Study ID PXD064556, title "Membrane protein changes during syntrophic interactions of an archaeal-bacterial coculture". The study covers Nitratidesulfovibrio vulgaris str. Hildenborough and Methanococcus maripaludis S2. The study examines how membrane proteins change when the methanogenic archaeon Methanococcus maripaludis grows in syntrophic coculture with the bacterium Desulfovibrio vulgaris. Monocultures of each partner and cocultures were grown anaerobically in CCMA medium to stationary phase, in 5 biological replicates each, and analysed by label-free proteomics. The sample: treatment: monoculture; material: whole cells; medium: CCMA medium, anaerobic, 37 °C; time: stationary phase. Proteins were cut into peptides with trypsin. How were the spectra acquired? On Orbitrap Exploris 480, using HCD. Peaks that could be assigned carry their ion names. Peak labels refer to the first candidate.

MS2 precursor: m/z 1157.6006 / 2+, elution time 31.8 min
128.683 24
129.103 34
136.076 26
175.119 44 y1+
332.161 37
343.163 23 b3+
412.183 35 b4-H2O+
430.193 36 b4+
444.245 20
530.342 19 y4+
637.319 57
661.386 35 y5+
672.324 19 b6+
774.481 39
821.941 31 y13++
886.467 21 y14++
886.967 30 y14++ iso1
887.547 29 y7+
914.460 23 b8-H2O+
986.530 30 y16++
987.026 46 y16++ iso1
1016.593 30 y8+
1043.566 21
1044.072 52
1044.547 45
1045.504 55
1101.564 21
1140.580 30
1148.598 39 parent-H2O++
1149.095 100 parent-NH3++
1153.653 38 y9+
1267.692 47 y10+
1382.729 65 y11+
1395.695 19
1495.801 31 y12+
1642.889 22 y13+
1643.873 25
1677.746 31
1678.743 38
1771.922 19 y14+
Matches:
- INDSIEFIDNHEILMNIKR (tentative, 50%)
- LNDSIEFIDNHEILMNIKR (tentative, 50%)
Observed mass: 2313.187 Da